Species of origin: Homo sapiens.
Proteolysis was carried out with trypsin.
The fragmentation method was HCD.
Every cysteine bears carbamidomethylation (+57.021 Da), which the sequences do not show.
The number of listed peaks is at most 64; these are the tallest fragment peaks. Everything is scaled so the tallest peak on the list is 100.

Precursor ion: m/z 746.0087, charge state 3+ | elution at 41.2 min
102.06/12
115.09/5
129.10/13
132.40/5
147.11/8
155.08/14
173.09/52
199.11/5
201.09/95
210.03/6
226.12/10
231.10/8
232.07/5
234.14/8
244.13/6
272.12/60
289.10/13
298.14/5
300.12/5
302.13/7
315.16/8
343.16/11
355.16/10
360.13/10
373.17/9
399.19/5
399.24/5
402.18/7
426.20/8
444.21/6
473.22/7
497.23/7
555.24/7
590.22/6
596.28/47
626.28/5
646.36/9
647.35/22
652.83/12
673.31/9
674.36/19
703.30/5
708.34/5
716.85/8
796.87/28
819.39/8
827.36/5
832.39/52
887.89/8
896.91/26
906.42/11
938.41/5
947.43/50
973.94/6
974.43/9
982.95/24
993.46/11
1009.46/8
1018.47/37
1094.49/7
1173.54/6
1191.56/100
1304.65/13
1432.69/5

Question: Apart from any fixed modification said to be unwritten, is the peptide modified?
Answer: None.

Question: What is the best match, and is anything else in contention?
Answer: AEAATEACQLPTSSGDAGRESK (confidence 99%)

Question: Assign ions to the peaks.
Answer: 147.11 = y1; 234.14 = y2; 647.35 = y6; 819.39 = y8; 906.42 = y9; 993.46 = y10; 497.23 = y10^2+; 1191.56 = y12; 596.28 = y12^2+; 1304.65 = y13; 652.83 = y13^2+; 1432.69 = y14; 716.85 = y14^2+; 796.87 = y15^2+; 832.39 = y16^2+; 896.91 = y17^2+; 947.43 = y18^2+; 982.95 = y19^2+; 1018.47 = y20^2+; 201.09 = b2; 272.12 = b3; 343.16 = b4; 444.21 = b5; 129.10 = y1-H2O; 373.17 = y7-NH3^2+; 1173.54 = y12-H2O; 708.34 = y14-NH3^2+; 973.94 = y19-H2O^2+; 974.43 = y19-NH3^2+; 1009.46 = y20-H2O^2+; 426.20 = b5-H2O; 555.24 = b6-H2O; 626.28 = b7-H2O; 173.09 = a2; 244.13 = a3; 315.16 = a4; 199.11 = int. PT; 231.10 = int. TE; 232.07 = int. AC; 289.10 = int. CQ; 302.13 = int. ATE; 360.13 = int. ACQ; 402.18 = int. CQL; 473.22 = int. ACQL; 102.06 = immonium E

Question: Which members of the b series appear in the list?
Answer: b2, b3, b4 and b5.